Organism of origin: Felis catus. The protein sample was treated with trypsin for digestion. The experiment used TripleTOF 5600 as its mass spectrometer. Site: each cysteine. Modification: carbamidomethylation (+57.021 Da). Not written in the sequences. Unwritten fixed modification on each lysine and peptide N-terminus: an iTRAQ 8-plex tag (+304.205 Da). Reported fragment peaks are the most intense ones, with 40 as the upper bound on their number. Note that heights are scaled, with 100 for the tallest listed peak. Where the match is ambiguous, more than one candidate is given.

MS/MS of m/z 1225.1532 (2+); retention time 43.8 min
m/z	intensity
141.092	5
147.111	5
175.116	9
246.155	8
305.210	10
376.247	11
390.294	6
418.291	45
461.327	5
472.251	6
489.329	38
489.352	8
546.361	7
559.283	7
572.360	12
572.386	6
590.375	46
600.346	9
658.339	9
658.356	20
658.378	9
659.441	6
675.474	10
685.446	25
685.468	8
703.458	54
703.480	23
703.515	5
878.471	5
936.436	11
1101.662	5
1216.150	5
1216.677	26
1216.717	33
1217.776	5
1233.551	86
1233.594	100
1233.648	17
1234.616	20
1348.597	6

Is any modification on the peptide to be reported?
Nope.

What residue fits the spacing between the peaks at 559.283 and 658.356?
The gap equals 99.073 and corresponds to valine (V), which has a residue mass of 99.068.

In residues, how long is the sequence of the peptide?
Peptide length = 20 residues.

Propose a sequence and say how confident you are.
LATLPSTLDPAEYDVSPEAR
P(correct): 99%

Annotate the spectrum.
175.116 y1+, 246.155 y2+, 305.210 cleaved tag, 390.294 a1+, 418.291 b1+, 461.327 a2+, 472.251 y4+, 489.329 b2+, 559.283 y5+, 572.360 b3-H2O+, 590.375 b3+, 658.356 y6+, 685.446 b4-H2O+, 703.458 b4+, 936.436 y8+, 1101.662 b8+, 1216.150 parent-H2O++, 1216.717 b9+, 1233.594 y11+, 1348.597 y12+

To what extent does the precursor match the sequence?
Against the calculated m/z of 1225.1418, the error is +9.3 ppm.